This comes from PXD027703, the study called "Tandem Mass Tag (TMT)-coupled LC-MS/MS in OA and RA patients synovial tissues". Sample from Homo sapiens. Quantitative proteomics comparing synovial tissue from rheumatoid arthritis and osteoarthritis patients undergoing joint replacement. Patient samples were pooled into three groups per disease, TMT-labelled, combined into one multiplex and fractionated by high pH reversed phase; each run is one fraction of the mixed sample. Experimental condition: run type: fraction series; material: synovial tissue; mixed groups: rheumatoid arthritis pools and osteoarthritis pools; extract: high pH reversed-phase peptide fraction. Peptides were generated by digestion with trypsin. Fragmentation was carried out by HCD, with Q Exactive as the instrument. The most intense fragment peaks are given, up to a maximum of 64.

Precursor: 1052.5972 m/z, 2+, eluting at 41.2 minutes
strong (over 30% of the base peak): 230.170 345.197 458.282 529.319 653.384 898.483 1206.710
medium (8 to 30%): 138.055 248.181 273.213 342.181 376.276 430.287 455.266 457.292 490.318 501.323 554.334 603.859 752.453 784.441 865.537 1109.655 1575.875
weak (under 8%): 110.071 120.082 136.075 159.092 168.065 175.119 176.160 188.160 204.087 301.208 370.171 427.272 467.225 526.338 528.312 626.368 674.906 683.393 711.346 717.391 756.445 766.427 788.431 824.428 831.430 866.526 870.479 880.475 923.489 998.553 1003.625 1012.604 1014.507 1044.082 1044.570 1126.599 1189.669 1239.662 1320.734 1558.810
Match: (tmt)-DLAPGTNPPFLVYNK(tmt)
ID confidence: very high, 99%
Theoretical neutral mass: 2103.1770 Da
Precursor mass error: +1.3 ppm
Explained intensity: 79%
Protein's organism: Homo sapiens
Precursor neutral mass: 2103.180 Da
Residues whose order the peaks leave open: none
Peaks accounted for: b3+ = 529.32; cleaved tag = 230.17; b2+ = 458.28; b1+ = 345.20; y8+ = 1206.71; y3+ = 653.38; b7+ = 898.48; y1+ = 376.28; a2+ = 430.29; y4+ = 752.45; y2+ = 490.32; a3+ = 501.32; y7+ = 1109.66; y8++ = 603.86; y12+ = 1575.88; internal PPFLV = 554.33; internal PPFL = 455.27; y5+ = 865.54; internal PPF = 342.18; b6+ = 784.44; internal PGTN = 370.17; b5+ = 683.39; precursor-NH3++ = 1044.08; a6+ = 756.45; imm. F = 120.08; y6+ = 1012.60; b7-H2O+ = 880.48; internal PGTNP = 467.23; imm. Y = 136.08; b4+ = 626.37; b10+ = 1239.66; b6-H2O+ = 766.43